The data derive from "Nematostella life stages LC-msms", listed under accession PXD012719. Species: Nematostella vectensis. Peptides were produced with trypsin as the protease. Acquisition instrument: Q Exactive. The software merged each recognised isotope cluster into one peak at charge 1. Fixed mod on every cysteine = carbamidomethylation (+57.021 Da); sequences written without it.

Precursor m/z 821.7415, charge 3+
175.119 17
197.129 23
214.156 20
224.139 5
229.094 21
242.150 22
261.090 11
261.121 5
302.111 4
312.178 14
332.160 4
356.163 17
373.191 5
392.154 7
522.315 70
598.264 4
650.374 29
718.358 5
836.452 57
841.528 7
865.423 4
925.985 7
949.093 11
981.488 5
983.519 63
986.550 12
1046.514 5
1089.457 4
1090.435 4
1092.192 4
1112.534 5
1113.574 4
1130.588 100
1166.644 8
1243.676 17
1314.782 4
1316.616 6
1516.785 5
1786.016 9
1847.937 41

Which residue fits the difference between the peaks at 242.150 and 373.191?
With a residue mass of 131.040, methionine (M) matches the gap of 131.041.

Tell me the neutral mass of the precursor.
Evaluating 3 × (m/z − 1.00728) gives 2462.203 Da.

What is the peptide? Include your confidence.
QLMENPYACLLFFWQPLHR, firm, 99%

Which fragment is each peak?
175.12	y1
214.16	a2
224.14	b2-18
242.15	b2
261.09	internal ME
261.12	internal PY
312.18	y2
332.16	internal PYA
356.16	b3-17
373.19	b3
522.32	y4
598.26	b5-18
650.37	y5
718.36	internal PYACLL
836.45	y6
981.49	y15(2+)
983.52	y7
1089.46	b9-18
1090.44	b9-17
1130.59	y8
1243.68	y9
1516.79	y11
1847.94	y14

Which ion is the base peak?
The signal at m/z 1130.588 corresponds to y8, namely the last 8 residues (FFWQPLHR), charge 1+.

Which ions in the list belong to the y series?
y1, y2, y4, y5, y6, y7, y8, y9, y11, y14 and y15.